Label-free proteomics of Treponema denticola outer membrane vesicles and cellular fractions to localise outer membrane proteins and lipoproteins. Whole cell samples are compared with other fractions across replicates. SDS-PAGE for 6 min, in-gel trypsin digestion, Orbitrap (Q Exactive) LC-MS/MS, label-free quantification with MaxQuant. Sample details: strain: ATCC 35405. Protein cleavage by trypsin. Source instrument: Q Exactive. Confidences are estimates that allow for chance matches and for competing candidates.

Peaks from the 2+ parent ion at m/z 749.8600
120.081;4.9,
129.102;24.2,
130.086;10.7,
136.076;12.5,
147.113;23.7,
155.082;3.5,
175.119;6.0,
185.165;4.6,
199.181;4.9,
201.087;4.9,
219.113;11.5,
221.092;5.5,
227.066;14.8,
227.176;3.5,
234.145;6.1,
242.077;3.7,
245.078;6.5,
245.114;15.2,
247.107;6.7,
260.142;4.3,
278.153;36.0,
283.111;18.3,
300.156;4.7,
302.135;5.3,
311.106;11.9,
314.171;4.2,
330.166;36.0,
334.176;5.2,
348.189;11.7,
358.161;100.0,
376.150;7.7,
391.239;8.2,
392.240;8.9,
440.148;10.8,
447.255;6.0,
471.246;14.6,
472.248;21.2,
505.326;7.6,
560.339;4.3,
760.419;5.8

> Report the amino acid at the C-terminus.
Lysine, i.e. K.

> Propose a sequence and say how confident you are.
  M[+15.9949]YEAEVAELVNSK, secure

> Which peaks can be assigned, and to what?
* 129.102 = y1-H2O
* 130.086 = y1-NH3
* 136.076 = immonium Y
* 147.113 = y1
* 234.145 = y2
* 247.107 = b2-CH4SO
* 283.111 = a2
* 300.156 = AEV internal
* 311.106 = b2
* 314.171 = AEL internal
* 348.189 = y3
* 376.150 = b3-CH4SO
* 440.148 = b3
* 447.255 = y4
* 560.339 = y5
* 760.419 = y7

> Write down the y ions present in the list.
y1, y2, y3, y4, y5 and y7.